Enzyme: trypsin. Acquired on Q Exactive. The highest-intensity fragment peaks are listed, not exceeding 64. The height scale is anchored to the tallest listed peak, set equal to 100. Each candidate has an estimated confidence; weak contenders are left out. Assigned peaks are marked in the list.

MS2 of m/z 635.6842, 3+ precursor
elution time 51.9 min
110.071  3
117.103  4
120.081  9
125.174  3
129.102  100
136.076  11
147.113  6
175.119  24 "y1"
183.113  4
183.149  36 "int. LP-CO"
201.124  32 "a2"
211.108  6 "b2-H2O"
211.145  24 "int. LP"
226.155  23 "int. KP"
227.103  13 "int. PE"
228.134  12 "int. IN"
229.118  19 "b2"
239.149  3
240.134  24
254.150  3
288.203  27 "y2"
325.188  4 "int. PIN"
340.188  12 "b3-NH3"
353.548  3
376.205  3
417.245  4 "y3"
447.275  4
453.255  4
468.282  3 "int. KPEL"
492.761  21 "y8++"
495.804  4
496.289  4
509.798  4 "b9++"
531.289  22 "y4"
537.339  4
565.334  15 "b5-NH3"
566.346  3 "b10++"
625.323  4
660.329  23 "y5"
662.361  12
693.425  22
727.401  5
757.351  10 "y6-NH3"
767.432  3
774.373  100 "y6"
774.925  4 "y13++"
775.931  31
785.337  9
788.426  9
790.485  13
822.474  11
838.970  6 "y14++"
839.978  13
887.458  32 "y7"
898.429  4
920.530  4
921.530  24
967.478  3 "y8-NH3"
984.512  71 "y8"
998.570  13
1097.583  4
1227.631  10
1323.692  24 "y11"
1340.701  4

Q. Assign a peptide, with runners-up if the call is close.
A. {"VEKPKPELPINENEIR": 0.99}

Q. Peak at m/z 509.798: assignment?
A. That's b9++ at m/z 509.798, in other words the first 9 residues (VEKPKPELP), charge 2+.

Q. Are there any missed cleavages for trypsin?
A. No.

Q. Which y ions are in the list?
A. y1, y2, y3, y4, y5, y6, y7, y8, y11, y13 and y14.

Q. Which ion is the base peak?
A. m/z 774.373, ion y6, the last 6 residues (NENEIR), charge 1+.